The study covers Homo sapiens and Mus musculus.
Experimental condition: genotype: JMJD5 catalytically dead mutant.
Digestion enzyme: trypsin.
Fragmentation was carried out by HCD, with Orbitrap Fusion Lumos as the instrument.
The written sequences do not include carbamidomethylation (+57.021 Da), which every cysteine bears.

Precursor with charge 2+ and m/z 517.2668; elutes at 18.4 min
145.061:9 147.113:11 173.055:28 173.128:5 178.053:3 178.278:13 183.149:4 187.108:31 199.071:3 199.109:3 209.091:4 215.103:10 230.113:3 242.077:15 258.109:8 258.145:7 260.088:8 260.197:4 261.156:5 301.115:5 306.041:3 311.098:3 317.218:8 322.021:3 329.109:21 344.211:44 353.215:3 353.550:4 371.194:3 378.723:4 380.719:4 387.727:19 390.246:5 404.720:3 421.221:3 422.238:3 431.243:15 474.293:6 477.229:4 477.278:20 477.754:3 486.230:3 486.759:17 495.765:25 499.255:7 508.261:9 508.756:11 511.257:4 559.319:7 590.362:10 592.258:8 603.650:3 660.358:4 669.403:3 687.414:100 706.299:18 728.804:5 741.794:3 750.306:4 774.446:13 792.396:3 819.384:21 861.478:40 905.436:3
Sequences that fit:
#1 (carb)-ESSPLSSRK	90%
Mods: carbamylation on the N-terminus | Formula: C41H72N14O17 | Precursor error: -0.9 ppm | Explained intensity: 57% | Bond coverage: 7 of 8 | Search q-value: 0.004 | Protein match: Phosphatidate phosphatase LPIN1 (LPIN1, Q14693) | Organism: Homo sapiens
Interpreted peaks:
- 147.113: y1 +K
- 390.246: y3 +SR
- 477.278: y4 +S
- 590.362: y5 +L
- 687.414: y6 +P
- 344.211: y6^2
- 774.446: y7 +S
- 387.727: y7^2
- 861.478: y8 +S
- 431.243: y8^2
- 173.055: b1 +(carb)-E
- 260.088: b2 +S
- 669.403: y6-H2O
- 378.723: y7-H2O^2
- 422.238: y8-H2O^2
- 242.077: b2-H2O
- 329.109: b3-H2O
- 145.061: a1
- 508.261: precursor-H2O^2
- 508.756: precursor-NH3^2